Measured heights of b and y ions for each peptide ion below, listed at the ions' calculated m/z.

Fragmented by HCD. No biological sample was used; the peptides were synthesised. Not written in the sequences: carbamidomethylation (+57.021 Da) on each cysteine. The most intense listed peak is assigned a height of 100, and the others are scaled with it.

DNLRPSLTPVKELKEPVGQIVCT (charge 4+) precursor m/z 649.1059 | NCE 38
120.066:100 [y1] 230.077:18 [b2] 280.096:91 [y2]
449.243:21 [b8++] 497.769:8 [b9++] 499.262:34 [b4]
547.304:7 [b10++] 611.351:11 [b11++] 675.872:17 [b12++]
683.347:21 [b6] 701.392:23 [b19+++] 732.414:13 [b13++]
796.431:42 [b7] 860.983:20 [b15++] 897.479:59 [b8]
899.493:10 [y16++] 959.044:10 [b17++] 1051.584:24 [b19++]
1093.600:24 [b10] 1221.695:8 [b11] 1350.738:7 [b12]

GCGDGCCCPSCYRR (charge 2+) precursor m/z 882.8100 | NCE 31
175.119:6 [y1] 218.059:2 [b2] 390.108:2 [b4]
499.718:1 [y7++] 659.749:2 [y9++] 688.260:100 [y10++]
745.773:2 [y11++] 767.191:1 [b7] 774.284:5 [y12++]
838.399:1 [y6] 927.221:1 [b8] 1590.501:3 [b13]

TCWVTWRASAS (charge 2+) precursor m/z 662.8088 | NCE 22
177.087:4 [y2] 262.086:100 [b2] 264.119:3 [y3]
335.156:4 [y4] 448.165:41 [b3] 491.257:18 [y5]
531.253:4 [b8++] 532.270:11 [y9++] 547.233:28 [b4]
574.769:17 [b9++] 610.287:29 [b10++] 612.285:3 [y10++]
648.281:11 [b5] 677.337:28 [y6] 778.384:81 [y7]
877.453:47 [y8] 990.461:8 [b7] 1061.499:12 [b8]
1063.532:89 [y9] 1148.531:4 [b9]

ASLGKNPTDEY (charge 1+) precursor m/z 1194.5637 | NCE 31
329.182:14 [b4] 457.277:28 [b5] 571.320:100 [b6]
624.251:60 [y5] 668.373:6 [b7] 738.294:15 [y6]
769.420:7 [b8] 866.389:9 [y7] 884.447:15 [b9]
923.411:10 [y8] 1013.490:13 [b10] 1036.495:6 [y9]

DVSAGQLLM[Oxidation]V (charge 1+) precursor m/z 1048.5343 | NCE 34
215.103:25 [b2] 265.122:97 [y2] 302.135:28 [b3]
373.172:21 [b4] 378.206:50 [y3] 430.193:32 [b5]
491.290:17 [y4] 558.252:66 [b6] 619.348:4 [y5]
671.336:100 [b7] 676.370:3 [y6] 747.407:3 [y7]
784.420:21 [b8] 834.439:3 [y8] 931.455:5 [b9]

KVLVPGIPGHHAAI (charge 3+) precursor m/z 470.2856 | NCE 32
132.102:16 [y1] 203.139:11 [y2] 228.171:3 [b2]
274.176:1 [y3] 274.651:1 [y5++] 297.702:2 [b6++]
341.255:5 [b3] 351.688:100 [y7++] 408.230:1 [y8++]
411.235:19 [y4] 440.323:29 [b4] 485.267:9 [y10++]
534.801:1 [y11++] 537.376:1 [b5] 548.294:7 [y5]
568.340:1 [b11++] 594.397:77 [b6] 603.859:1 [b12++]
605.315:9 [y6] 639.378:1 [b13++] 640.877:1 [y13++]
702.368:53 [y7] 707.481:15 [b7] 872.474:1 [y9]
969.526:2 [y10] 998.615:1 [b10]

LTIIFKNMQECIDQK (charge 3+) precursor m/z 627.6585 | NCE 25
147.113:18 [y1] 215.139:32 [b2] 275.171:20 [y2]
328.223:8 [b3] 390.198:5 [y3] 441.307:3 [b4]
503.282:4 [y4] 647.300:16 [y10++] 663.313:11 [y5]
720.834:59 [y11++] 777.376:78 [y12++] 792.356:9 [y6]
830.513:3 [b7] 833.918:100 [y13++] 884.442:32 [y14++]
920.414:5 [y7] 1051.455:4 [y8] 1165.498:11 [y9]
1293.593:2 [y10] 1440.661:2 [y11]

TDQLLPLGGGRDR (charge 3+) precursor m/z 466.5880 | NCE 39
175.119:74 [y1] 217.082:11 [b2] 309.159:11 [y6++]
345.140:12 [b3] 365.701:8 [y7++] 414.228:100 [y8++]
470.770:27 [y9++] 527.312:10 [y10++] 591.341:5 [y11++]
617.311:9 [y6] 730.395:4 [y7] 827.448:9 [y8]

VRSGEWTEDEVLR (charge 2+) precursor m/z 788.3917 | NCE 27
175.119:46 [y1] 256.177:7 [b2] 387.271:12 [y3]
516.314:100 [y4] 529.273:21 [b5] 631.341:22 [y5]
945.442:19 [b8] 1047.510:12 [y8] 1060.469:98 [b9]
1189.512:27 [b10] 1288.580:8 [b11] 1320.607:24 [y11]
1401.664:20 [b12]

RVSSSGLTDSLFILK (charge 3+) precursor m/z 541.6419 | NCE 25
147.113:10 [y1] 256.177:2 [b2] 260.197:13 [y2]
287.651:1 [b6++] 343.209:1 [b3] 344.193:7 [b7++]
360.736:1 [y6++] 373.281:8 [y3] 394.717:31 [b8++]
418.250:2 [y7++] 430.241:3 [b4] 452.230:3 [b9++]
468.774:19 [y8++] 495.746:6 [b10++] 517.273:7 [b5]
520.349:23 [y4] 525.316:2 [y9++] 552.288:2 [b11++]
574.294:100 [b6] 625.822:4 [b12++] 633.433:13 [y5]
682.364:2 [b13++] 687.378:76 [b7] 720.465:38 [y6]
738.906:2 [b14++] 788.426:6 [b8] 835.492:59 [y7]
903.453:3 [b9] 936.540:51 [y8] 990.485:3 [b10]
1103.569:2 [b11] 1250.638:2 [b12]